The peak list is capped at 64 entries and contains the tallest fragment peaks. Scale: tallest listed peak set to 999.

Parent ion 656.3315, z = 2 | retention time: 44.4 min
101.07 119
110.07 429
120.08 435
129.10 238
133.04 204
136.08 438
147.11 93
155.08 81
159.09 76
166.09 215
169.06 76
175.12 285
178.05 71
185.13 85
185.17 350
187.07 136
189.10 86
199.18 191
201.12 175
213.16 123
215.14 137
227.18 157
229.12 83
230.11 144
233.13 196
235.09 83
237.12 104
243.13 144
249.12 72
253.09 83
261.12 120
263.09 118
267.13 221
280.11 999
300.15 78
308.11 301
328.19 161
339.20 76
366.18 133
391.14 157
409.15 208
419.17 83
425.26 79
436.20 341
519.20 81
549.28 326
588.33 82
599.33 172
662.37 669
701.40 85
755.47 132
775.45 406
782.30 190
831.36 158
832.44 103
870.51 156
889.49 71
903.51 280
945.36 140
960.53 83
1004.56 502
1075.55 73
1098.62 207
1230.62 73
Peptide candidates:
1. C[Carbamidomethyl]FTQILLTC[Carbamidomethyl]R (tentative, 50%)
2. C[Carbamidomethyl]FTQILITC[Carbamidomethyl]R (tentative, 50%)
Precursor neutral mass: 1310.648 Da
Peaks accounted for (top candidate): a2 (280.11), y5 (662.37), y8 (1004.56), imm(F) (120.08), y6 (775.45), y3 (436.20), y4 (549.28), b2 (308.11), y1 (175.12), y7 (903.51), b3 (409.15), a1 (133.04), int. IL-CO (199.18), b3-H2O (391.14), int. IL (227.18), int. TQ (230.11), int. LT (215.14), imm(Q) (101.07), y3-NH3 (419.17), b4-H2O (519.20), int. FT (249.12)

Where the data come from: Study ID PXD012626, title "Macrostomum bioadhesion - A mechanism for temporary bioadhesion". Source species: Macrostomum lignano. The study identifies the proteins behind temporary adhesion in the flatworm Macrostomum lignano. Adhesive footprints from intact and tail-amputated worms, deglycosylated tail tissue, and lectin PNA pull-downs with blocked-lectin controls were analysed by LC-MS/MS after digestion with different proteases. Recorded for this sample: strain: DV1; material: tail tissue; extract: deglycosylated. Digestion enzyme: trypsin. Instrument used: Q Exactive. Fragmentation used: HCD.